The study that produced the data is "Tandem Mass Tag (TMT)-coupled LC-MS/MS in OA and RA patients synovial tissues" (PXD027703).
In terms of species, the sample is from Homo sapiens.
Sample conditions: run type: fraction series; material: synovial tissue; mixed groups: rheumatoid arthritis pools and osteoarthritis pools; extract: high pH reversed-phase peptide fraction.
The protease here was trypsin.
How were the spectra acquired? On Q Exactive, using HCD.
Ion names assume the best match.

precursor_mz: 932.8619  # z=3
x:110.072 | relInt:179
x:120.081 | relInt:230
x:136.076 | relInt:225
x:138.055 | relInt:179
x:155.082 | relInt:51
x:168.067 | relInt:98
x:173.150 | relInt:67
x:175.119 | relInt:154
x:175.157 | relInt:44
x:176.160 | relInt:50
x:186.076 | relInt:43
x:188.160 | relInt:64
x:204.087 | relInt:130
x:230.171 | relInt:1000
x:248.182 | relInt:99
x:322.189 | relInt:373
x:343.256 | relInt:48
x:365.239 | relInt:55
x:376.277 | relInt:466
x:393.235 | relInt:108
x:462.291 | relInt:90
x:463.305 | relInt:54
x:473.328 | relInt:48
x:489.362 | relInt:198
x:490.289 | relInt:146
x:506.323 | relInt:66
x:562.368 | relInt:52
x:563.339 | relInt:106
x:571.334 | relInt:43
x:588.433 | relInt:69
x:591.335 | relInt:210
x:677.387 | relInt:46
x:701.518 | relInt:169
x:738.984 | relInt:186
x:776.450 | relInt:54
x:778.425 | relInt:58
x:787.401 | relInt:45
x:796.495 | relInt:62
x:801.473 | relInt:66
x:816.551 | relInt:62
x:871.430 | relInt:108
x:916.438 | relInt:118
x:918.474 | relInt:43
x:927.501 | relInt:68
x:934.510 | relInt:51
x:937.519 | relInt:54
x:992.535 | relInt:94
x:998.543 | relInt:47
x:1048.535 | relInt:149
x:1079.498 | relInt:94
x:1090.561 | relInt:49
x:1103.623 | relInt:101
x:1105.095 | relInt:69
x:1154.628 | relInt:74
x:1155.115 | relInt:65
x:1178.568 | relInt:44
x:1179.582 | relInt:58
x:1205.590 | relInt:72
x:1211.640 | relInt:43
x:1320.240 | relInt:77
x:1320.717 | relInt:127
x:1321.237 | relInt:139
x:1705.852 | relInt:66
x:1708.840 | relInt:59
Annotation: 376.277 [y1 +K[TMT6plex]] | 489.362 [y2 +I] | 588.433 [y3 +V] | 701.518 [y4 +L] | 816.551 [y5 +D] | 738.984 [y9(2+)] | 796.495 [y10(2+) +D] | 998.543 [y14(2+)] | 1103.623 [y16(2+) +PI] | 490.289 [b2 +[TMT6plex]-PY] | 591.335 [b3 +T] | 801.473 [b5 +PI] | 1090.561 [b8 +SSD] | 1205.590 [b9 +D] | 1048.535 [b15(2+)] | 1105.095 [b16(2+) +L] | 1154.628 [b17(2+) +V] | 462.291 [a2] | 563.339 [a3] | 677.387 [int DK[TMT6plex]GF] | 120.081 [F immonium] | 136.076 [Y immonium] | 230.171 [cleaved tag]
Best match: [TMT6plex]-PYTPISSDDDK[TMT6plex]GFVDLVIK[TMT6plex]
How sure: almost certain
Calculated mass: 2795.5565 Da
Mass error: +2.6 ppm
Bond coverage: 11 of 18
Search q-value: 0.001
From protein: NADH-cytochrome b5 reductase 3 (CYB5R3, P00387)
Protein positions: 93-111
Organism: Homo sapiens
Stretches of unproven order: P1-Y2, P4-I5, S6-D8, K11-V14